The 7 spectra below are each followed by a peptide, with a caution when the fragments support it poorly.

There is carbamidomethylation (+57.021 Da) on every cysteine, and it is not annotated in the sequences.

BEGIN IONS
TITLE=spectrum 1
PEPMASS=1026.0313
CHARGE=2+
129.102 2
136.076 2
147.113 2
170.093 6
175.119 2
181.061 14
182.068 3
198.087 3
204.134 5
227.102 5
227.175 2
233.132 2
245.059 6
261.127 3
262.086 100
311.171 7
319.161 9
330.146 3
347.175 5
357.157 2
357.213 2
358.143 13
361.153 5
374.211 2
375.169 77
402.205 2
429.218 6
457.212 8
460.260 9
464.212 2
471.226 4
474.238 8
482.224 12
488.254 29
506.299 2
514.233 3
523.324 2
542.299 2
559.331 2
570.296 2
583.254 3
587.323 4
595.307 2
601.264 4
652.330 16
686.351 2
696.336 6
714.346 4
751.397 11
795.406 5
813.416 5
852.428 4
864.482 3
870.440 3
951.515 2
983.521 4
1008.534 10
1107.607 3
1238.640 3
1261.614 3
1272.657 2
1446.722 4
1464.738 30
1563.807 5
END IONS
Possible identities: unknown

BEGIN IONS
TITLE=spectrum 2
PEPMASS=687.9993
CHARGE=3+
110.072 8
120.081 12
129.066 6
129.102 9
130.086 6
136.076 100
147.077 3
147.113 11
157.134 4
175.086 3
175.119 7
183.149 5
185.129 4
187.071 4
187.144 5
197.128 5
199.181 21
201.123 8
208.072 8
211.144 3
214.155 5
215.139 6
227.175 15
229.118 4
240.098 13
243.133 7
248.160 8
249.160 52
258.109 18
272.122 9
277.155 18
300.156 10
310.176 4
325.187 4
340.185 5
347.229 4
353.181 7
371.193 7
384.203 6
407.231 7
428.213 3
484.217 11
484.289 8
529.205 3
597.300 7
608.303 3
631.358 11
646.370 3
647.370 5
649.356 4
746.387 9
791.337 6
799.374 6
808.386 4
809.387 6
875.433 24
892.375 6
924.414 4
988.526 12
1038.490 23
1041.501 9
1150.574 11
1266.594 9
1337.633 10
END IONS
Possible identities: none found

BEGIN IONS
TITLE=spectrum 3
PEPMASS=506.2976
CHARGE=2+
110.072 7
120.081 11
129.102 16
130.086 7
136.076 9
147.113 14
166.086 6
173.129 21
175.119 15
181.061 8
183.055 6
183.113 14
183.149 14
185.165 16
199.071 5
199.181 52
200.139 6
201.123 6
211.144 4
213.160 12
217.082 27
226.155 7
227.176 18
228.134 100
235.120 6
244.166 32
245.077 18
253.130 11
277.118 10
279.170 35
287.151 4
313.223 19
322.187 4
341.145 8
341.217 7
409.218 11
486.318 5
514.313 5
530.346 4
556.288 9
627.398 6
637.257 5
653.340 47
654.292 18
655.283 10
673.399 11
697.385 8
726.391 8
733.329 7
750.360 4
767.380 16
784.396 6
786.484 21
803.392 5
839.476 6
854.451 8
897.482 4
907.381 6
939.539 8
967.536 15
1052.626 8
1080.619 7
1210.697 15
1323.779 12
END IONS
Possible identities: unidentified

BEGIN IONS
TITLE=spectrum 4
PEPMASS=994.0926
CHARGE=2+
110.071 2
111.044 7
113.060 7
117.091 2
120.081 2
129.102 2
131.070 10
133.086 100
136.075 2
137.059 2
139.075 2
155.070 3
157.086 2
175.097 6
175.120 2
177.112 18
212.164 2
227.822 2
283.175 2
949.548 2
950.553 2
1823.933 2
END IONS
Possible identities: unassigned

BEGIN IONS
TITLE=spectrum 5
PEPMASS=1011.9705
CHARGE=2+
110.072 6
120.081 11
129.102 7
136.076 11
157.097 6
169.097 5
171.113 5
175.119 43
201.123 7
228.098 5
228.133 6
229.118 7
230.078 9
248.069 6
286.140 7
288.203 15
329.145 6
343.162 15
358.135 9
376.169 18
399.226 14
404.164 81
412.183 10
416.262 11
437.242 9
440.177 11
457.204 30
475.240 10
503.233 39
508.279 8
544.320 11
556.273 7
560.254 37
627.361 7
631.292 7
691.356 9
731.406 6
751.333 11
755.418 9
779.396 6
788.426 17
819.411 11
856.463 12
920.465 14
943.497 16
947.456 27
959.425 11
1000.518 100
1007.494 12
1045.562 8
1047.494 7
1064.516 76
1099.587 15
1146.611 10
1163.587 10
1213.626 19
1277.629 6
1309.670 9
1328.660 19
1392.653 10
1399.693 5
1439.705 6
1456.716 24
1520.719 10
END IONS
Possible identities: unidentified

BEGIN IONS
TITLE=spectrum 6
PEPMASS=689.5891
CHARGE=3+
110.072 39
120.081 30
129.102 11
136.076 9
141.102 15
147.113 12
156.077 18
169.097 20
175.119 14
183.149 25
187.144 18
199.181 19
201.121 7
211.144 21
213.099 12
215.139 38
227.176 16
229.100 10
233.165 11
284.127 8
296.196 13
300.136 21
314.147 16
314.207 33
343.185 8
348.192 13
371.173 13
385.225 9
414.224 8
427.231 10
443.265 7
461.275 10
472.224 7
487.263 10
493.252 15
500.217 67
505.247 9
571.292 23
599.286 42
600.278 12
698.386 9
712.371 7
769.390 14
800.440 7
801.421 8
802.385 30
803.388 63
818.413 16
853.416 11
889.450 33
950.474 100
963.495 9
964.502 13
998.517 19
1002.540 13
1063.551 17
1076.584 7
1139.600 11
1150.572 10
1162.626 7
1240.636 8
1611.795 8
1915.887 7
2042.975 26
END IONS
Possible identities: not identified

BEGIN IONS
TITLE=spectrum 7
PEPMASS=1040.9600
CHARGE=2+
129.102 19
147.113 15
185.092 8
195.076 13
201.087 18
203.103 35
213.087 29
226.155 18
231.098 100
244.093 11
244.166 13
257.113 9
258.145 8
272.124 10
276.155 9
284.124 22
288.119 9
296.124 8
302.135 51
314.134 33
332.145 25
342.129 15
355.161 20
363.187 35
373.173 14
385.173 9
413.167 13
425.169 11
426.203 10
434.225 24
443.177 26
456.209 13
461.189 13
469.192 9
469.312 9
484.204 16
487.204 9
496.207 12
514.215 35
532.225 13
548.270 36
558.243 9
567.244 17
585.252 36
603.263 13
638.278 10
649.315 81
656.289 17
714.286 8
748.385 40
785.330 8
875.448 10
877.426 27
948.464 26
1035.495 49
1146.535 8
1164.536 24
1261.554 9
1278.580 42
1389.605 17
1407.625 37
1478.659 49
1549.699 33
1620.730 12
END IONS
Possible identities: none found

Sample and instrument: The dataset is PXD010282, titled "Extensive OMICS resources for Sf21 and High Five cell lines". The study's record names Spodoptera frugiperda and Trichoplusia ni. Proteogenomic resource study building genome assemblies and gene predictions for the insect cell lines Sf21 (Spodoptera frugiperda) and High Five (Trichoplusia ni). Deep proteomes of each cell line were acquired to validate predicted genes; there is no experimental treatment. The enzyme used for digestion was trypsin. Multiply charged fragments may be listed at their singly charged m/z, since the data were charge-deconvoluted.